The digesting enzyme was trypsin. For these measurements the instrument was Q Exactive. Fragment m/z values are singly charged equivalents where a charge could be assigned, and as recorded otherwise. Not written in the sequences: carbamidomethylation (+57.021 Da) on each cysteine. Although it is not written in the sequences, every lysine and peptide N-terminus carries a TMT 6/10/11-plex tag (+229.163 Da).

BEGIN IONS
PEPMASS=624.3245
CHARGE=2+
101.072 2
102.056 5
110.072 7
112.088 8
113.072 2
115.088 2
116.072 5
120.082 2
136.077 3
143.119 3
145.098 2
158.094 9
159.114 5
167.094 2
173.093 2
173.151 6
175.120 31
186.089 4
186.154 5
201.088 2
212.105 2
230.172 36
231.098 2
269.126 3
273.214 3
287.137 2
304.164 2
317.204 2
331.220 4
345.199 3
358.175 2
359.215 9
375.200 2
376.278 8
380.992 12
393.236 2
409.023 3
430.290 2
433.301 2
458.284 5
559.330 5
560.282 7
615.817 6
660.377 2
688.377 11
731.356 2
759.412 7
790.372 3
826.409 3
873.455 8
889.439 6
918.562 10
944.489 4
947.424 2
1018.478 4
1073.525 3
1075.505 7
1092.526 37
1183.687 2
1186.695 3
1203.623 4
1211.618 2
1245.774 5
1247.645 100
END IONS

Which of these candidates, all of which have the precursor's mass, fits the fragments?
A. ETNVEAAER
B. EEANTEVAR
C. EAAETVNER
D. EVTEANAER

D, which is EVTEANAER.

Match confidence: 99%
Fragment ions: 1247.65 precursor+, 230.17 whole tag, 175.12 y1+, 688.38 b4+, 359.22 b1+, 158.09 y1-NH3+, 112.09 imm(R-NH3), 873.46 b6+, 759.41 b5+, 560.28 y5+, 889.44 y8+, 615.82 precursor-NH3++, 559.33 b3+, 458.28 b2+, 102.06 imm(E), 944.49 b7+, 331.22 a1+, 1073.53 b8+, 790.37 y7+, 304.16 y2+, 358.18 y3-NH3+, 660.38 a4+, 287.14 y2-NH3+, 375.20 y3+, 430.29 a2+